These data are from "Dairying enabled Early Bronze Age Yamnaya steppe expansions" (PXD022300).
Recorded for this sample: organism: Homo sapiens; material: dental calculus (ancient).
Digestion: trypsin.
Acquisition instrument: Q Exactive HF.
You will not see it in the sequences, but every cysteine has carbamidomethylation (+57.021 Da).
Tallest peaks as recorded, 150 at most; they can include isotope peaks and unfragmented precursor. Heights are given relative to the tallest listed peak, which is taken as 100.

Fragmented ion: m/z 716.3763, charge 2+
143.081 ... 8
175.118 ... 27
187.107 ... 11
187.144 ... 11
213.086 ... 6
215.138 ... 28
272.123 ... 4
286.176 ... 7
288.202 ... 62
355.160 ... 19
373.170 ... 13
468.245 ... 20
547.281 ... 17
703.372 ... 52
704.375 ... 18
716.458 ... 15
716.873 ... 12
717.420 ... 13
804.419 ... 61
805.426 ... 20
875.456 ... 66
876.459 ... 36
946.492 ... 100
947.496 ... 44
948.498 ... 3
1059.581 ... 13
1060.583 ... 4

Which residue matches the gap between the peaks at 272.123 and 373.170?
The two peaks differ by 101.047; this matches threonine (T), residue mass 101.048.

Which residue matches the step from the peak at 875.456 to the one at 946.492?
Gap: 71.036 | Match: alanine (A) | Residue mass: 71.037

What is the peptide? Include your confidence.
AAETLAATGVSGDLR - 0.99

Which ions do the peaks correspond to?
175.118 -> y1, 288.202 -> y2, 547.281 -> y5, 703.372 -> y7, 804.419 -> y8, 875.456 -> y9, 946.492 -> y10, 1059.581 -> y11, 143.081 -> b2, 272.123 -> b3, 373.170 -> b4, 355.160 -> b4-H2O, 468.245 -> b5-H2O, 187.107 -> internal VS, 187.144 -> internal TL-CO, 215.138 -> internal TL, 286.176 -> internal TLA, 704.375 -> y7 M+1, 805.426 -> y8 M+1, 876.459 -> y9 M+1, 947.496 -> y10 M+1, 948.498 -> y10 M+2, 1060.583 -> y11 M+1

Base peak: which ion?
m/z 946.492 is assigned as y10, that is, the last 10 residues (AATGVSGDLR), charge 1+.

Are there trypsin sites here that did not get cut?
Missed cleavages: none.

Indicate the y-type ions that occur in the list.
y1, y2, y5, y7, y8, y9, y10 and y11.

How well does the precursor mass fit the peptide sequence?
The calculated m/z comes out at 716.3755, for an error of +1.1 ppm.